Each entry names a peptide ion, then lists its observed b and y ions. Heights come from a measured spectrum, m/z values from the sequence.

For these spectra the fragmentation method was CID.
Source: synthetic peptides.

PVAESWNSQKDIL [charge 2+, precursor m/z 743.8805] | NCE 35
268.166 10 b3
397.208 40 b4
484.240 20 b5
488.308 20 y4
564.278 10 b10 2+
621.791 999 b11 2+
645.820 10 y11 2+
670.320 80 b6
678.333 500 b12 2+
703.398 30 y6
784.362 20 b7
817.441 30 y7
999.453 40 b9
1003.521 20 y8
1090.553 40 y9
1127.548 20 b10
1219.595 10 y10
1242.575 70 b11
1290.632 40 y11

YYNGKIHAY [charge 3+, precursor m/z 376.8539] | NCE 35
182.081 60 y1
253.118 50 y2
327.134 40 b2
344.692 20 y6 2+
401.714 300 y7 2+
438.722 70 b7 2+
474.240 90 b8 2+
483.246 999 y8 2+
503.261 100 y4
688.378 20 y6

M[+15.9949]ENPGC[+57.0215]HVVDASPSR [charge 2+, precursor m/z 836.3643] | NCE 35
277.085 45 b2
359.204 182 y3
391.128 159 b3
446.236 227 y4
517.273 999 y5
592.777 114 y11 2+
632.300 431 y6
641.304 840 y12 2+
698.325 840 y13 2+
705.233 68 b6
705.792 23 b13 2+
731.368 431 y7
762.847 45 y14 2+
830.437 114 y8
842.292 23 b7
941.360 204 b8
967.496 318 y9
1040.429 204 b9
1127.526 91 y10
1155.456 613 b10
1184.548 68 y11
1226.493 136 b11
1281.600 590 y12
1313.525 114 b12
1395.643 23 y13

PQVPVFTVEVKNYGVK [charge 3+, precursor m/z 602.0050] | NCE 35
226.119 226 b2
325.187 166 b3
404.240 59 y7 2+
466.266 24 y4
468.761 36 y8 2+
518.295 36 y9 2+
521.308 48 b5
568.819 71 y10 2+
580.309 166 y5
642.353 119 y11 2+
668.377 59 b6
691.888 48 y12 2+
708.404 131 y6
740.414 999 y13 2+
751.406 71 b13 2+
769.424 48 b7
779.917 36 b14 2+
789.948 725 y14 2+
807.472 95 y7
829.451 59 b15 2+
853.977 226 y15 2+
868.493 24 b8
936.515 119 y8
997.535 24 b9
1035.583 36 y9
1096.604 12 b10
1136.631 24 y10
1283.699 12 y11

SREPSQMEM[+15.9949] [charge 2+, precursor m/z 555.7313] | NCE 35
166.053 230 y1
244.140 160 b2
295.096 280 y2
373.183 390 b3
408.687 50 b7 2+
426.136 569 y3
470.236 70 b4
473.208 539 b8 2+
512.215 30 y8 2+
641.227 60 y5
685.326 739 b6
738.280 370 y6
816.367 719 b7
867.322 220 y7
945.409 999 b8

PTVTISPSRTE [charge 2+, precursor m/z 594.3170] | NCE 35
199.108 40 b2
249.108 40 y2
298.176 40 b3
395.209 10 y7 2+
399.224 100 b4
405.209 10 y3
470.267 50 b9 2+
492.241 20 y4
495.267 60 y9 2+
512.308 150 b5
520.790 80 b10 2+
545.791 20 y10 2+
589.294 60 y5
599.340 20 b6
676.326 999 y6
789.410 240 y7
890.458 310 y8
939.526 50 b9
989.526 170 y9
1040.573 20 b10
1090.574 30 y10

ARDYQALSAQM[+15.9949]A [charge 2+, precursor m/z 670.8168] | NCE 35
237.090 100 y2
365.149 110 y3
436.186 110 y4
506.236 70 b4
523.218 579 y5
552.775 30 b10 2+
626.293 340 b11 2+
634.294 160 b5
635.298 70 y11 2+
636.302 130 y6
705.331 150 b6
707.339 120 y7
818.416 999 b7
835.398 30 y8
905.448 250 b8
976.485 230 b9
1104.543 210 b10